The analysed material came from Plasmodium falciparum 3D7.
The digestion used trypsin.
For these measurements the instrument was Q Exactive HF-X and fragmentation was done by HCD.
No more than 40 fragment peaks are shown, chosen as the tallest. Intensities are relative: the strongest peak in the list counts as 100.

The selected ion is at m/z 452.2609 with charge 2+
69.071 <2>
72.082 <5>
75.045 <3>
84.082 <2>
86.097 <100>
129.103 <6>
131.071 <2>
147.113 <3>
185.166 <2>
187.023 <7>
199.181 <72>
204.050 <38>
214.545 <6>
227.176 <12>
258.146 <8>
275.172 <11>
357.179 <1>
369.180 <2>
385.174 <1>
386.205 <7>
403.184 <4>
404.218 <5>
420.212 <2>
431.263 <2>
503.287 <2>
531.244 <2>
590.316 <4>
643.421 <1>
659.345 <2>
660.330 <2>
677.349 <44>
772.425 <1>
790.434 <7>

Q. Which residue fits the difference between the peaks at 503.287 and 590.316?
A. Peak-to-peak difference 87.029; matches serine (S), residue mass 87.032.

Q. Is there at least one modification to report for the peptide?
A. The answer is no.

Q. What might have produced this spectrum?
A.
* IISSVEQK	very high, 99%

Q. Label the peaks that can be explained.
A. 86.097 (imm(L/I)), 199.181 (a2), 677.349 (y6), 227.176 (b2), 275.172 (y2), 258.146 (y2-17), 386.205 (y3-18), 790.434 (y7), 129.103 (y1-18), 404.218 (y3), 72.082 (imm(V)), 590.316 (y5), 403.184 (internal SSVE), 147.113 (y1), 503.287 (y4), 84.082 (imm(K-17)), 772.425 (y7-18), 357.179 (internal VEQ)